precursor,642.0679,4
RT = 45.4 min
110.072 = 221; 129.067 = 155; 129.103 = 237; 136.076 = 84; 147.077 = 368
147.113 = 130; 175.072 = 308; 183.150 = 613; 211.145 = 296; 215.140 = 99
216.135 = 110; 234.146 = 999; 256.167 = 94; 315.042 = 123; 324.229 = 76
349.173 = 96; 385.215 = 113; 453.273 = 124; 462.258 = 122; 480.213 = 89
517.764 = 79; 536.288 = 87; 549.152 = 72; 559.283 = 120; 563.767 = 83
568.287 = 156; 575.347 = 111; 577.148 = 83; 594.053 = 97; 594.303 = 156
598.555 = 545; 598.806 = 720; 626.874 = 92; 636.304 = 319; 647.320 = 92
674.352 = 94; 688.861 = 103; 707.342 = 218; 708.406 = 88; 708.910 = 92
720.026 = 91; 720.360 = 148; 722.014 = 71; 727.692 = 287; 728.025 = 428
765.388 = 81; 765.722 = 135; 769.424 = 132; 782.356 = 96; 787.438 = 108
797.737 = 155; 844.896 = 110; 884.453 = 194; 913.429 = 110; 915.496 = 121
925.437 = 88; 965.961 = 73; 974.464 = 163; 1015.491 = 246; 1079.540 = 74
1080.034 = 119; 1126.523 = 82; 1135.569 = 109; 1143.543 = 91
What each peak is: {"234.146": "y2", "598.806": "y21++++ M+1", "598.555": "y21++++", "728.025": "y19+++ M+1", "147.077": "a2", "175.072": "b2", "727.692": "y19+++", "1015.491": "y9", "129.103": "y1-H2O", "110.072": "imm(H)", "884.453": "y8", "797.737": "y21+++", "765.722": "y20+++ M+1", "769.424": "y7", "147.113": "y1", "453.273": "int. PILE", "462.258": "y4", "575.347": "y5", "216.135": "y2-H2O", "913.429": "y16++", "844.896": "y15++", "349.173": "y3", "1143.543": "y10", "563.767": "y10-NH3++", "1126.523": "y10-NH3", "765.388": "y20+++", "324.229": "int. PIL"}
ID: SSPILELHSEDTLQMDGHILDSK (confident)
Monoisotopic mass: 2564.2428 Da
Matched intensity: 56%
Taxon: Homo sapiens

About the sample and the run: Sample source (organism): Homo sapiens. Fragmentation was carried out by HCD.